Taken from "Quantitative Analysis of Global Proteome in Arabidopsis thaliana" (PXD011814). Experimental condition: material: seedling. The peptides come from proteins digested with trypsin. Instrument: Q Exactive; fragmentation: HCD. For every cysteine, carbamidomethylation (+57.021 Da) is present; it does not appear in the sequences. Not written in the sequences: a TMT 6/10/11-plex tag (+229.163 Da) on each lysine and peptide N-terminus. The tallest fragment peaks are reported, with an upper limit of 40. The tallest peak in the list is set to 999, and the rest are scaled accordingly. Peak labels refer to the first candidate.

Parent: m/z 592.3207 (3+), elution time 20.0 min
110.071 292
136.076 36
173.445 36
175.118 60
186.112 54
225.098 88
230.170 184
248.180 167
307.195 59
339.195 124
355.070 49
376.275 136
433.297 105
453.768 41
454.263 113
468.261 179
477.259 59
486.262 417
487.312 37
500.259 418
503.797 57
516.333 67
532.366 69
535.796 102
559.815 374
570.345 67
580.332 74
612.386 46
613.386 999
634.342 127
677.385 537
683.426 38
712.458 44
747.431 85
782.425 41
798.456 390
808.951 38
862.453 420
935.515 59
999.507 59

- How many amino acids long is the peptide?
  12 residues long.

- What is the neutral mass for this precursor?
  Using (m/z − 1.00728) × 3, the mass is 1773.940 Da.

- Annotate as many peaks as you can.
  376.275: y1 +K
580.332: y3 +GM[+15.9949]
677.385: y4 +P
339.195: y4²⁺
487.312: b3 +SIG
634.342: b4 +M[+15.9949]
747.431: b5 +I
862.453: b6 +D
999.507: b7 +H
500.259: b7²⁺
516.333: y3-CH4SO
613.386: y4-CH4SO
307.195: y4-CH4SO²⁺
712.458: y5-CH4SO
570.345: b4-CH4SO
683.426: b5-CH4SO
798.456: b6-CH4SO
935.515: b7-CH4SO
110.071: Imm-H
230.170: cleaved tag

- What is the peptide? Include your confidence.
  SIGM[+15.9949]IDHVPGM[+15.9949]K, 90%

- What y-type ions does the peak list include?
  y1, y3 and y4.

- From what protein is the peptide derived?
  Thiamine thiazole synthase, chloroplastic (THI1, Q38814), residues 247 to 258.

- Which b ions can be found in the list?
  b3, b4, b5, b6 and b7.

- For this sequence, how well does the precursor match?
  The calculated value is m/z 592.3247, and the resulting error is -6.8 ppm.